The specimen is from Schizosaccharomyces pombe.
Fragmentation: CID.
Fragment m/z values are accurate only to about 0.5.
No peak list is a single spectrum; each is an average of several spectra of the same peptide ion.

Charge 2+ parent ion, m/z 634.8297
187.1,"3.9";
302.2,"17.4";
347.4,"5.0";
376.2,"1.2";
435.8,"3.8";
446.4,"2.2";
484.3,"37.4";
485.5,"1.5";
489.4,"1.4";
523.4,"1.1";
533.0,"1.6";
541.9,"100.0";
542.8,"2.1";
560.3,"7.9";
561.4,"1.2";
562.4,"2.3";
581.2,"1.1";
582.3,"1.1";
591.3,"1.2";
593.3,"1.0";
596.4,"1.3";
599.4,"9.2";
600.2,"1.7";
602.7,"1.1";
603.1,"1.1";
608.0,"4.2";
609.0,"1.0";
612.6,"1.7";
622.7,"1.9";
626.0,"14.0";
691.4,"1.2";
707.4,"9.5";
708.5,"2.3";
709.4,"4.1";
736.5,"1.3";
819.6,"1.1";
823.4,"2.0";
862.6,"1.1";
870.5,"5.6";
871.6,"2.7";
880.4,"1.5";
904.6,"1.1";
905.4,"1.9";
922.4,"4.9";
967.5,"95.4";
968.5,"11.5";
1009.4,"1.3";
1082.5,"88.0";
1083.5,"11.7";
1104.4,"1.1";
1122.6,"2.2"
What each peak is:
mz,ion
187.1,b2
302.2,b3
347.4,y3
435.8,y7^2+
446.4,y4
484.3,y8^2+
541.9,y9^2+
560.3,y5
561.4,y5 iso1
562.4,b5
626.0,precursor-H2O^2+
707.4,y6
708.5,y6 iso1
709.4,b6
870.5,y7
871.6,y7 iso1
922.4,b8
967.5,y8
968.5,y8 iso1
1082.5,y9
1083.5,y9 iso1
1122.6,b10
Top candidate: SVDPYFNVSLK
Chance of being right: 99%
Chemical formula: C59H89N13O18
Calculated monoisotopic mass: 1267.6449 Da
Share of listed intensity explained: 90%
Protein match: C-1-tetrahydrofolate synthase, cytoplasmic (SPBC839.16, Q8WZJ7)
Location: 27-37
Species: Schizosaccharomyces pombe
Order not shown by the fragments: S1-V2, S9-L10